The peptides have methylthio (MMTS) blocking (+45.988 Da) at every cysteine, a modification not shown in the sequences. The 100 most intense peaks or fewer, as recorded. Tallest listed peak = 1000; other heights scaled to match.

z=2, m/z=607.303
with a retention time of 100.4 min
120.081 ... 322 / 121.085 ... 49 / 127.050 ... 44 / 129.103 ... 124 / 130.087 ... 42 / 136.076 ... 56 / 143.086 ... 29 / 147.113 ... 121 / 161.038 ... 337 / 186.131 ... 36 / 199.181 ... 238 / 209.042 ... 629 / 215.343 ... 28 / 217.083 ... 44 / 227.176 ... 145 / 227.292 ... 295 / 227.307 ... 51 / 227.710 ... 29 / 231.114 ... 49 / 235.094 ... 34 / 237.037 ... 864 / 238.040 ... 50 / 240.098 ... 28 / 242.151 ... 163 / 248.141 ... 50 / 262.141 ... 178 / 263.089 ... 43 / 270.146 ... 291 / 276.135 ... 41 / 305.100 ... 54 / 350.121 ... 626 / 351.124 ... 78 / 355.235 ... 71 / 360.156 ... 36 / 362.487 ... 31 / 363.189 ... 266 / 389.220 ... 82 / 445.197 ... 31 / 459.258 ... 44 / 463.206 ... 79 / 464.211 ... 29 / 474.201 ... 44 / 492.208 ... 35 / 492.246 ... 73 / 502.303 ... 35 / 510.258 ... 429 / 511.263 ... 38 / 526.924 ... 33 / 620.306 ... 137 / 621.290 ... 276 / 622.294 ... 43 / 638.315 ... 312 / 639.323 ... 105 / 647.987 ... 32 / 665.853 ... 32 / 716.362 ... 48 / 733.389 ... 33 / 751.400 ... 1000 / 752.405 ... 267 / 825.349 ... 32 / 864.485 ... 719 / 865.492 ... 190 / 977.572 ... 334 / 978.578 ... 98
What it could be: {"SCLLLQFTDK": "99%"}
Modified residues: only the fixed ones; Calculated mass: 1212.5883 Da; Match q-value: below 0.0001; Stretches of unproven order: S1-C2
Peak labels:
* 147.113 = y1
* 262.141 = y2
* 363.189 = y3
* 510.258 = y4
* 638.315 = y5
* 751.400 = y6
* 864.485 = y7
* 977.572 = y8
* 237.037 = b2
* 350.121 = b3
* 463.206 = b4
* 129.103 = y1-H2O
* 130.087 = y1-NH3
* 492.246 = y4-H2O
* 620.306 = y5-H2O
* 621.290 = y5-NH3
* 733.389 = y6-H2O
* 445.197 = b4-H2O
* 209.042 = a2
* 199.181 = int. LL-CO
* 217.083 = int. TD
* 227.176 = int. LL
* 235.094 = int. CL-CO
* 242.151 = int. LQ
* 248.141 = int. QF-CO
* 263.089 = int. CL
* 276.135 = int. QF
* 355.235 = int. LLQ
* 389.220 = int. LQF
* 492.208 = int. QFTD
* 502.303 = int. LLQF
* 120.081 = imm. F
* 121.085 = imm. F 13C
* 238.040 = b2 13C
* 351.124 = b3 13C
* 464.211 = b4 13C
* 511.263 = y4 13C
* 622.294 = y5-NH3 13C
* 639.323 = y5 13C
* 752.405 = y6 13C
* 865.492 = y7 13C
* 978.578 = y8 13C

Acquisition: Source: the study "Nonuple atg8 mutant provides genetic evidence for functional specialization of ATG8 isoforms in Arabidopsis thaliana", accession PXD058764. The sample comes from Arabidopsis thaliana. The digest was prepared with trypsin. Setup: Orbitrap Exploris 480, HCD.